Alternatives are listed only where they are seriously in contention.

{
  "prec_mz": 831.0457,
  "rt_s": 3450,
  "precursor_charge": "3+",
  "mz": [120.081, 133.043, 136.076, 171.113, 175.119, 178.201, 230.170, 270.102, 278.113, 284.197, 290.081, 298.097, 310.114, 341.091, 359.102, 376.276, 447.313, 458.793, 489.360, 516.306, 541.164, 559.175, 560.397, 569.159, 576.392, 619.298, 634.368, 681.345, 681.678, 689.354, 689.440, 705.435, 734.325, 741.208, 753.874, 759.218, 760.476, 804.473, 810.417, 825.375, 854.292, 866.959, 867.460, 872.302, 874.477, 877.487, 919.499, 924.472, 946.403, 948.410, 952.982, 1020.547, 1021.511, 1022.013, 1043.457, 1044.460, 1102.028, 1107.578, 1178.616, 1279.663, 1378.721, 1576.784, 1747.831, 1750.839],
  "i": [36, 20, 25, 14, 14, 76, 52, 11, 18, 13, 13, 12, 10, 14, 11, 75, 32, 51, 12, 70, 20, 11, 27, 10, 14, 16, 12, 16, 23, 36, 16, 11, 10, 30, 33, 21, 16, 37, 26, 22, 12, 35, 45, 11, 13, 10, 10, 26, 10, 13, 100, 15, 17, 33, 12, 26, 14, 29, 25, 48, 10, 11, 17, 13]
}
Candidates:
#1 EC[Carbamidomethyl]C[Carbamidomethyl]HGDLLEC[Carbamidomethyl]ADDRAELAK[TMT6plex] - 99%
Modified residues: carbamidomethylation on C2, carbamidomethylation on C3, carbamidomethylation on C10 and a TMT 6/10/11-plex tag on K19
Chemical formula: C97[13C]4H164N29[15N]O37S3
Error: +0.5 ppm
Matched intensity: 59%
Bonds covered: 15 of 18
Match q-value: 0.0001
Protein: Albumin (Alb, P07724)
Neutral mass: 2490.115 Da
Ion assignments: C(cam) immonium 133.043; cleaved tag 230.170; internal C[Carbamidomethyl]H-CO 270.102; b2+ 290.081; internal C[Carbamidomethyl]H 298.097; internal HGD 310.114; y1+ 376.276; y2+ 447.313; y6++ 458.793; y7++ 516.306; y3+ 560.397; b4-H2O+ 569.159; y16+++ 681.345; y16+++ isotope 681.678; y10++ 689.354; y4+ 689.440; b6-H2O+ 741.208; y11++ 753.874; b6+ 759.218; y5+ 760.476; y12++ 810.417; precursor-NH3+++ 825.375; b7-H2O+ 854.292; y13++ 866.959; y13++ isotope 867.460; b7+ 872.302; y14++ 924.472; y15++ 952.982; y16++ 1021.511; y16++ isotope 1022.013

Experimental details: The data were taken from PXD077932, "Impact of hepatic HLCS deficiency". Origin (species): Mus musculus. The sample: run type: fraction series; material: liver; genotype: Hlcs floxed; time: 24 h fasted; tmt mix: eGFP-injected control and iCre-injected Hlcs liver knockout; fraction: 1. The digestion used trypsin. Spectra were acquired by HCD fragmentation; the instrument was Orbitrap Fusion Lumos.